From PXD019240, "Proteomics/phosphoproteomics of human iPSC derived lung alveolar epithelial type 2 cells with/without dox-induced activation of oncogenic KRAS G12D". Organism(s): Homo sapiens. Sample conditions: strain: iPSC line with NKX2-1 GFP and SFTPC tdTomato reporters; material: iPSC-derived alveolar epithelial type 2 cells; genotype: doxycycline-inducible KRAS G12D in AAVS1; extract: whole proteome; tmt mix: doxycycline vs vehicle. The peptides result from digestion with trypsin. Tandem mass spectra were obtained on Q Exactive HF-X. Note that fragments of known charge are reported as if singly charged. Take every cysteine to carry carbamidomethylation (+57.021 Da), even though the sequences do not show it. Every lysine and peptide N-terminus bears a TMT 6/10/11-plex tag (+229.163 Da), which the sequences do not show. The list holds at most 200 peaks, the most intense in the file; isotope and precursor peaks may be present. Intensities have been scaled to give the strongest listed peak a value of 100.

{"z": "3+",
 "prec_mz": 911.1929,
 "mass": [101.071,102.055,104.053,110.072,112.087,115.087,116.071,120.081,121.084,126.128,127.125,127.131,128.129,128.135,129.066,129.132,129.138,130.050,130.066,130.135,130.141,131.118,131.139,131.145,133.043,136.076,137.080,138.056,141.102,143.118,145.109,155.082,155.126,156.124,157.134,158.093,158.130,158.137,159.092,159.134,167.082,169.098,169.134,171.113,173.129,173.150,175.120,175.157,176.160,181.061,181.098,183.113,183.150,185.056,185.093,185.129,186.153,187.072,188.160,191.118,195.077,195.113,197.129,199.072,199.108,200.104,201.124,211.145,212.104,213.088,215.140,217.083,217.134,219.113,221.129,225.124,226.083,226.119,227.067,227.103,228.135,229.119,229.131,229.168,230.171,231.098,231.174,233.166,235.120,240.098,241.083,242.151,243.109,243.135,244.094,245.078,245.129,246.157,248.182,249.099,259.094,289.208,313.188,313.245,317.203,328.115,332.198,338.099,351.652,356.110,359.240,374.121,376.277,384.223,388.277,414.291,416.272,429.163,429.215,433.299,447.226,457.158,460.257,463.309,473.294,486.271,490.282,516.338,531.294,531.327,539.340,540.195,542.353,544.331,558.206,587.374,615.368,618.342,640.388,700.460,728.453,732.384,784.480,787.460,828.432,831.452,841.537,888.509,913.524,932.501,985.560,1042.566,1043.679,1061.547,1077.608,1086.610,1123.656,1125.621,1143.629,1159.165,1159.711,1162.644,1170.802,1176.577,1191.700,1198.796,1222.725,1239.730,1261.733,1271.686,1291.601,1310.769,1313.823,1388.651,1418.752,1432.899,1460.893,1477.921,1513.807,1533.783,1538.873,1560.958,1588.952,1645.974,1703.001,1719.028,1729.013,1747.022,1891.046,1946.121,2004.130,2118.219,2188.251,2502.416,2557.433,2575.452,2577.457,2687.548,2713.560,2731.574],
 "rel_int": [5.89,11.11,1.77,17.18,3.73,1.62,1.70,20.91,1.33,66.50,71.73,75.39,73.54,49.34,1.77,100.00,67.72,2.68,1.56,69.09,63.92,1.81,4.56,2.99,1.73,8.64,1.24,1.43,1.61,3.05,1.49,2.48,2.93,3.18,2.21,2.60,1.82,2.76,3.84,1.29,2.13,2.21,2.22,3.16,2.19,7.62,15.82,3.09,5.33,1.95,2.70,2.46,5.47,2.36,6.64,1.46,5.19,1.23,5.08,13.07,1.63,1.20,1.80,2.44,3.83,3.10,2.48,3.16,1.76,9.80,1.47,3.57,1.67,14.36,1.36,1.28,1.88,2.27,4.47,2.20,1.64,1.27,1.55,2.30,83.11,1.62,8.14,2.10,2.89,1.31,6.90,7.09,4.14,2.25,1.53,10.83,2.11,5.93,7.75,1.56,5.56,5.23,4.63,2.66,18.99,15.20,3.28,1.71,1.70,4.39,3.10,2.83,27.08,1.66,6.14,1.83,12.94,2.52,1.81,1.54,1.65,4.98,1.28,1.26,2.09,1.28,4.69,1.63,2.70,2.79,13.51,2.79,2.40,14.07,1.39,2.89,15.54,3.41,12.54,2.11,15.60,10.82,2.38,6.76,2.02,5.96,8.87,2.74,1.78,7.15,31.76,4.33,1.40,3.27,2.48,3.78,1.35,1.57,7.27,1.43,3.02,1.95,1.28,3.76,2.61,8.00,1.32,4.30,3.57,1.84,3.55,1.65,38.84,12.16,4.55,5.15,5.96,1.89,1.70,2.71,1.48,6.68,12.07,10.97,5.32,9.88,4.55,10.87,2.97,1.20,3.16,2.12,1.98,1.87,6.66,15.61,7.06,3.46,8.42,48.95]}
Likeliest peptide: SVQALIKDFQGTPTFTYK
Match probability: 0.99
Calculated mass: 2730.5565 Da; Precursor mass error: +0.1 ppm; Matched intensity: 69%; Bonds covered: 17 of 17; Observed mass: 2730.557 Da; Order not fixed by the main ion series: none
Peaks accounted for:
  129.132 reporter ion
  230.171 whole tag
  127.131 reporter ion
  128.129 reporter ion
  127.125 reporter ion
  130.135 reporter ion
  129.138 reporter ion
  126.128 reporter ion
  130.141 reporter ion
  128.135 reporter ion
  2731.574 precursor
  1313.823 b8
  985.560 y6
  376.277 y1
  120.081 F immonium
  317.203 b1
  728.453 b5
  615.368 b4
  544.331 b3
  539.340 y2
  416.272 b2
  640.388 y3
  1588.952 b10
  1645.974 b11
  1747.022 b12
  1719.028 a12
  841.537 b6
  136.076 Y immonium
  231.174 whole tag M+1
  1198.796 b7
  1143.629 y8
  787.460 y4
  1560.958 a10
  388.277 a2
  1460.893 b9
  101.071 Q immonium
  289.208 a1
  1432.899 a9
  313.188 internal QAL
  131.139 reporter ion
  1418.752 y10
  1729.013 b12-H2O
  1086.610 y7
  2004.130 y13
  131.145 reporter ion
  1891.046 y12
  587.374 a4
  888.509 y5
  1533.783 y11
  700.460 a5
  2188.251 y15
  1271.686 y9
  447.226 internal TPTF
  516.338 a3
  1125.621 y8-H2O
  121.084 F immonium M+1
  1170.802 a7
  137.080 Y immonium M+1